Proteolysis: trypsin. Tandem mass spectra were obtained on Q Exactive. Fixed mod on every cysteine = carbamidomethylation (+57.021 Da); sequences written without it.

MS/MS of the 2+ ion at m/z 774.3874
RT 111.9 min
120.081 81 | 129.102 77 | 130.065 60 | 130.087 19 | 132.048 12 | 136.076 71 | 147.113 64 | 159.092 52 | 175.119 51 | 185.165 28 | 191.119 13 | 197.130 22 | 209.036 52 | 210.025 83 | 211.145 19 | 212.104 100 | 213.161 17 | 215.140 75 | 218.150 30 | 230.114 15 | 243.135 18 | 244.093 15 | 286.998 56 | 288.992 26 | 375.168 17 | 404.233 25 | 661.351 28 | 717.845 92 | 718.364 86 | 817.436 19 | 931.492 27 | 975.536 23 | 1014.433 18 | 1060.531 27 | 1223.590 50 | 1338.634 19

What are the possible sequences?
IPNYENVWQWAK
ID confidence: 0.99
Alternative assignments: none found

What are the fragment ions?
y1 (147.113) | y2 (218.150) | y3 (404.233) | y5 (718.364) | y6 (817.436) | y7 (931.492) | y8 (1060.531) | y9 (1223.590) | y11^2+ (717.845) | b2 (211.145) | y1-18 (129.102) | y1-17 (130.087) | internal-PNY (375.168) | immonium Y (136.076) | immonium W (159.092)

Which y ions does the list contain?
y1, y2, y3, y5, y6, y7, y8, y9 and y11.

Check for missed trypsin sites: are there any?
Missed sites: 0.

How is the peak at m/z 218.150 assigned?
The peak at m/z 218.150 is y2: the last 2 residues (AK), charge 1+.